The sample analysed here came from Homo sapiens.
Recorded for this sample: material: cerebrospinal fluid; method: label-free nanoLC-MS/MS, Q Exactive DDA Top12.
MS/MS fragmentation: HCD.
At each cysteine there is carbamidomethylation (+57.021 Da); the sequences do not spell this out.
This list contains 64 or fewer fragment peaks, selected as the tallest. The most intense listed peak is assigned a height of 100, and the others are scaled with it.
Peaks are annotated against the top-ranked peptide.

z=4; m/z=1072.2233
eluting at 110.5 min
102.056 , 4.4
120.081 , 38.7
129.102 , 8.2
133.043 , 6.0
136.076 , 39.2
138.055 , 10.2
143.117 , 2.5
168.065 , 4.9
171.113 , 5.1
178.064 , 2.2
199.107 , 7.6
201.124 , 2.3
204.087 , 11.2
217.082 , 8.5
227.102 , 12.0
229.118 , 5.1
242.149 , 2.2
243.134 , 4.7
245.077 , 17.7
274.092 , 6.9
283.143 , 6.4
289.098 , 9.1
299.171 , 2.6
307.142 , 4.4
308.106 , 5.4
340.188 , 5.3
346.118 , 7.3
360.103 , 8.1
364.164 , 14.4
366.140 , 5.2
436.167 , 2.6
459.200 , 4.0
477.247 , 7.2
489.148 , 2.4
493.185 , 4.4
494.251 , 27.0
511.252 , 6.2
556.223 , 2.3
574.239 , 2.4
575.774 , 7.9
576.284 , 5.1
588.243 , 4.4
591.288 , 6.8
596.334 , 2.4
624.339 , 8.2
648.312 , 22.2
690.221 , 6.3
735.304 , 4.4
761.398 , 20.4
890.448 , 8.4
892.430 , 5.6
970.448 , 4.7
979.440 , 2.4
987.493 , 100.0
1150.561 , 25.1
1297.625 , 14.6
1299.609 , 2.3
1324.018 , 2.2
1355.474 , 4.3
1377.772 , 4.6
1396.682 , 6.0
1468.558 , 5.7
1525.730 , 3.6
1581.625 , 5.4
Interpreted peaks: 307.142 (y2 +CK); 364.164 (y3 +G); 477.247 (y4 +I); 591.288 (y5 +N); 648.312 (y6 +G); 761.398 (y7 +L); 890.448 (y8 +E); 987.493 (y9 +P); 494.251 (y9++); 1150.561 (y10 +Y); 575.774 (y10++); 1297.625 (y11 +F); 1396.682 (y12 +V); 1525.730 (y13 +E); 245.077 (b2 +DE); 360.103 (b3 +D); 489.148 (b4 +E); 690.221 (b6 +NS); 1355.474 (b12); 1468.558 (b13 +L); 1581.625 (b14 +L); 1324.018 (b23++); 129.102 (y1-H2O); 970.448 (y9-NH3); 217.082 (a2); 143.117 (int GL-CO); 171.113 (int GL); 199.107 (int PE-CO); 201.124 (int LD-CO); 227.102 (int PE); 229.118 (int LD); 243.134 (int LE); 289.098 (int CQ); 299.171 (int QGL); 308.106 (int FC); 340.188 (int PEL); 346.118 (int CQG); 436.167 (int FCQ); 459.200 (int CQGL); 493.185 (int FCQG); 511.252 (int PELGN); 102.056 (immonium E); 120.081 (immonium F); 133.043 (immonium C(cam)); 136.076 (immonium Y)
Peptide: DEDENSPCAHEALLDEDTLFCQGLEVFYPELGNIGCK isolated at M+1
Conf.: 90%
PTMs: only the fixed ones
From protein: Phosphatidylethanolamine-binding protein 4 (PEBP4, Q96S96)
Neutral mass: 4284.864 Da (M+1 peak)
Stretches of unproven order: D1-E2, N5-S6, P7-A12, D15-G23, C36-K37